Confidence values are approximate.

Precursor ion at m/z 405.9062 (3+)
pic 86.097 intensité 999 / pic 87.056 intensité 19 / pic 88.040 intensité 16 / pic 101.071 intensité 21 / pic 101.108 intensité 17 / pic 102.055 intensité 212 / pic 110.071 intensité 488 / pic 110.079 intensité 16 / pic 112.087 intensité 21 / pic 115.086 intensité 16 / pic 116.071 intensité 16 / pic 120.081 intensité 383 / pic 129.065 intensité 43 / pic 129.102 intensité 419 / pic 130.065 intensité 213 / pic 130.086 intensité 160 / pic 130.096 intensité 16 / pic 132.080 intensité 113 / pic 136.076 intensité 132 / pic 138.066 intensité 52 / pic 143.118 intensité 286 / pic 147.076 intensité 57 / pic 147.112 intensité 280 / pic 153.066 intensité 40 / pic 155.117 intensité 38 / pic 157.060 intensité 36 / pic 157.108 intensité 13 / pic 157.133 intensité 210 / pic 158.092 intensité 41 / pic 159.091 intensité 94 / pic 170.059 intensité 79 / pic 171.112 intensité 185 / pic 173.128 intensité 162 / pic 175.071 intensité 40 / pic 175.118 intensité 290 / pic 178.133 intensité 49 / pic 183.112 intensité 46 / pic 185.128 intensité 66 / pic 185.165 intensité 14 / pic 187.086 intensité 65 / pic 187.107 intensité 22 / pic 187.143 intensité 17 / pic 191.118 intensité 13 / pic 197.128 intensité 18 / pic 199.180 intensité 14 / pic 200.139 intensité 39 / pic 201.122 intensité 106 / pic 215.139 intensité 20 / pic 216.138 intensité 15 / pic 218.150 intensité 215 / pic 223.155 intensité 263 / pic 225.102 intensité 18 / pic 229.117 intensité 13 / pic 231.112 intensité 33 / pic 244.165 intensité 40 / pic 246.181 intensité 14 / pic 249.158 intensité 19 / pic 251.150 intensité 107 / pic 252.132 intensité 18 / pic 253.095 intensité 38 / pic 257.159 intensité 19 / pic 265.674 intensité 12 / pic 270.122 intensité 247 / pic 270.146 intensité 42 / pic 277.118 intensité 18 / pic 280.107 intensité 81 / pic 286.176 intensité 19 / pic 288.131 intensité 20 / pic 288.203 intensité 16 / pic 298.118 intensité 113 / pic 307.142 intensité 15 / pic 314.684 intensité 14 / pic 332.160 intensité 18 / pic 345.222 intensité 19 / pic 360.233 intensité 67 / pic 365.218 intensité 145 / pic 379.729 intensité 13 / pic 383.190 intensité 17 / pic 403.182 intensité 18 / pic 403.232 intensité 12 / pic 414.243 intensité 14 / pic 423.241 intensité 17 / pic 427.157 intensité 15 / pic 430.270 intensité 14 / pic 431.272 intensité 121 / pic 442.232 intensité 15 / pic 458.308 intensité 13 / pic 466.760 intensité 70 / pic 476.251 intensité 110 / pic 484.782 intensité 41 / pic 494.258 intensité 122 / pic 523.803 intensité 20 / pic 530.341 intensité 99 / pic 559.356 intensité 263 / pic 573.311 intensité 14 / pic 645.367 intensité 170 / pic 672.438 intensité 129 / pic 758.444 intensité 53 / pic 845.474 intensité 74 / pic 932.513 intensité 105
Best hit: VALSSLDVAGKR
Probability: 99%
Alternatives: n/a
Elemental formula: C52H94N16O17
Explained intensity: 31%
Precursor neutral mass: 1214.697 Da
Stretches of unproven order: V1-A2, G10-K11
Peaks accounted for: 86.097 immonium L/I; 175.118 y1; 143.118 a2; 171.112 b2; 645.367 y6; 431.272 y4; 932.513 y9; 530.341 y5; 845.474 y8; 466.760 y9++; 360.233 y3; 758.444 y7; 158.092 y1-NH3; 112.087 immonium R-NH3; 257.159 y5-NH3++; 403.182 internal SSLD; 423.241 y8++; 101.108 immonium K; 88.040 immonium D; 216.138 y4++; 414.243 y4-NH3; 379.729 y7++; 157.108 y1-H2O; 265.674 y5++

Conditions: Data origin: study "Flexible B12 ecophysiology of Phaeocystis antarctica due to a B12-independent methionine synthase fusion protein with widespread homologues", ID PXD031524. This sample is of Phaeocystis antarctica origin. Protease for the digest: trypsin. Instrument of acquisition: Q Exactive.